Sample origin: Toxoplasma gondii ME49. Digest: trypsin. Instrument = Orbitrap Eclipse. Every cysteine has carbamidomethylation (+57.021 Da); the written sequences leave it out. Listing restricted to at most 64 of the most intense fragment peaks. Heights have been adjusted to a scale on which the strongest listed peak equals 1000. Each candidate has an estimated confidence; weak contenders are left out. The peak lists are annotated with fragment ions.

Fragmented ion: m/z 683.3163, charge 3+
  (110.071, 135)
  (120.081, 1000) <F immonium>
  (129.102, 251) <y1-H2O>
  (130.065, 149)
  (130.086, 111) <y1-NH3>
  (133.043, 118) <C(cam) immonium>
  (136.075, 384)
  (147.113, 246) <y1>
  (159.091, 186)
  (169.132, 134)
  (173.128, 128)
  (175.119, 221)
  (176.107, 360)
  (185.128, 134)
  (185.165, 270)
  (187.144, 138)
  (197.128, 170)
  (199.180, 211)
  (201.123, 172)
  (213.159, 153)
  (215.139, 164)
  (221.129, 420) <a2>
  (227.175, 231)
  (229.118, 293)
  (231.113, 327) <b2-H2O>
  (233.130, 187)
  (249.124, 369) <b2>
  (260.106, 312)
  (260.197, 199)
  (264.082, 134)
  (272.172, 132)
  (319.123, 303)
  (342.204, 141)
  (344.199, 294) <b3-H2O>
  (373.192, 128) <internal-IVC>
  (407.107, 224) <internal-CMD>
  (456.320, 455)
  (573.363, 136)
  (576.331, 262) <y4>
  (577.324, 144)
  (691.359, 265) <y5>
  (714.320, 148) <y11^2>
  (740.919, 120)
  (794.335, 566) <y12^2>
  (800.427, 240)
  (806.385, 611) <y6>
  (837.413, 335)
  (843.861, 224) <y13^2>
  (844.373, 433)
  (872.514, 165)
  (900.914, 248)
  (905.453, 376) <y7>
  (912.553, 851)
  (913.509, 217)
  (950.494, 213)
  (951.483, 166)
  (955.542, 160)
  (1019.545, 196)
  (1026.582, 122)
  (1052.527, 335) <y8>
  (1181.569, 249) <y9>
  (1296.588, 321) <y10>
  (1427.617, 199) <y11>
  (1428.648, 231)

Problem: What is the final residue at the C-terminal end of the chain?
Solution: Lysine, symbol K.

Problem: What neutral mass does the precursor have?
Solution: The expression (m/z − 1.00728) × 3 evaluates to 2046.927 Da.

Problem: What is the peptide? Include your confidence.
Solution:
1) FTIVCMDEFVDDCLRK, confident, 99%

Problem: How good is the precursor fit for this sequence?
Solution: Against the calculated m/z of 683.3144, the error is +2.8 ppm.

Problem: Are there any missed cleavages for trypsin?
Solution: The chain stayed uncut after R15, which makes 1.

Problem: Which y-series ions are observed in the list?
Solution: y1, y4, y5, y6, y7, y8, y9, y10, y11, y12 and y13.